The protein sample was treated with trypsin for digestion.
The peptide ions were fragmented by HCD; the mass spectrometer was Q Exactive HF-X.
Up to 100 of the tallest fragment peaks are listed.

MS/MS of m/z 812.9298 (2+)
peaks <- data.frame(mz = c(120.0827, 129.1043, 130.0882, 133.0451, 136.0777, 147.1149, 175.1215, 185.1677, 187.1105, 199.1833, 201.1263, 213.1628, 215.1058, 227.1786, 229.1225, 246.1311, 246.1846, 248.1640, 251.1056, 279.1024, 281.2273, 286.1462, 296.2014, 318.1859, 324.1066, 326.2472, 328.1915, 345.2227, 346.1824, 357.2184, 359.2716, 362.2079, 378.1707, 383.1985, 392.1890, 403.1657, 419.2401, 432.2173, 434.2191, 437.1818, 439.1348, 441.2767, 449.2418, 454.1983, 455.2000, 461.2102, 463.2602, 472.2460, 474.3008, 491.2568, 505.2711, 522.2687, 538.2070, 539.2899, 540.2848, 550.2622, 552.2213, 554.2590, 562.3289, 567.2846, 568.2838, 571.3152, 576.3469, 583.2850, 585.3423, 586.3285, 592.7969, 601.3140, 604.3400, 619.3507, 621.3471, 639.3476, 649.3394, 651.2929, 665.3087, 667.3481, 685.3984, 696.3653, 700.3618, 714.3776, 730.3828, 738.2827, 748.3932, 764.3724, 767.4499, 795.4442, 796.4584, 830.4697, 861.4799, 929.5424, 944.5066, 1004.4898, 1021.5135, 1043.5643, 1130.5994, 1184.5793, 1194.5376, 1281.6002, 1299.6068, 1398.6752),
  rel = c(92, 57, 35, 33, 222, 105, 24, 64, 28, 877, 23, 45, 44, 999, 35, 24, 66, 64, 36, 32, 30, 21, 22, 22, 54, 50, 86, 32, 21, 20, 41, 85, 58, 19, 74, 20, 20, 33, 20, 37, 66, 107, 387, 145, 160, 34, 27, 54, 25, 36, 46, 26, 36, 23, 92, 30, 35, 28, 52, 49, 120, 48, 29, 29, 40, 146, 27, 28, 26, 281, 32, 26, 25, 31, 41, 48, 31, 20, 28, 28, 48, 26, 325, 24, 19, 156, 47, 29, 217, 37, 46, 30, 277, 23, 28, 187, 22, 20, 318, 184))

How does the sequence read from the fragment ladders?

The precursor ion (m/z 812.9298, charge 2+) has a neutral mass of 1623.845 Da.

For the y series, read from the C-terminus and start from water plus a proton (19.018):
y1 147.1149: +128.0971 = K
y2 248.1640: +101.0491 = T
y3 362.2079: +114.0439 = N
y4 449.2418: +87.0339 = S
y5 562.3289: +113.0871 = L/I
y6 619.3507: +57.0218 = G
y7 748.3932: +129.0425 = E
y8 861.4799: +113.0867 = L/I
y9 1021.5135: +160.0336 = C(+57.02)
y10 1184.5793: +163.0658 = Y
y11 1299.6068: +115.0275 = D
y12 1398.6752: +99.0684 = V
From the end of the y ladder to the whole peptide (MH+): 226.18 = maybe L/I + L/I

Reading from the N-terminal end, the b series starts at a proton (1.007):
b2 227.1786: +226.1713 = maybe L/I + L/I
b3 326.2472: +99.0686 = V
b4 441.2767: +115.0295 = D
b5 604.3400: +163.0633 = Y
b6 764.3724: +160.0324 = C(+57.02)

Partial sequence: [gap 226.1713]VDYC(+57.02)LEGLSNTK. Read L as L or I.

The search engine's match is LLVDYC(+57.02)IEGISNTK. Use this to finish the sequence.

226.1713 Da is LL, whose residues add up to 226.168.
Peptide mass: 1623.818 Da (calculated).

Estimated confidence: 99%
Matched peaks:
y1-H2O	129.1043
y1-NH3	130.0882
imm C(cam)	133.0451
imm Y	136.0777
y1	147.1149
internal-LV-CO	185.1677
internal-VD-CO	187.1105
a2	199.1833
internal-IS	201.1263
internal-LV	213.1628
internal-VD	215.1058
b2	227.1786
y2	248.1640
internal-DY-CO	251.1056
internal-DY	279.1024
internal-YC(+57.02)	324.1066
b3	326.2472
internal-LVD	328.1915
y3	362.2079
internal-VDY	378.1707
y4-NH3	432.2173
internal-DYC(+57.02)	439.1348
b4	441.2767
y4	449.2418
internal-LVDY	491.2568
internal-VDYC(+57.02)	538.2070
internal-DYC(+57.02)I	552.2213
y5	562.3289
a5	576.3469
b5-H2O	586.3285
y10++	592.7969
b5	604.3400
y6	619.3507
y7-H2O	730.3828
y7	748.3932
b6	764.3724
y8	861.4799
y9-NH3	1004.4898
y9	1021.5135
y10	1184.5793
y11-H2O	1281.6002
y11	1299.6068
y12	1398.6752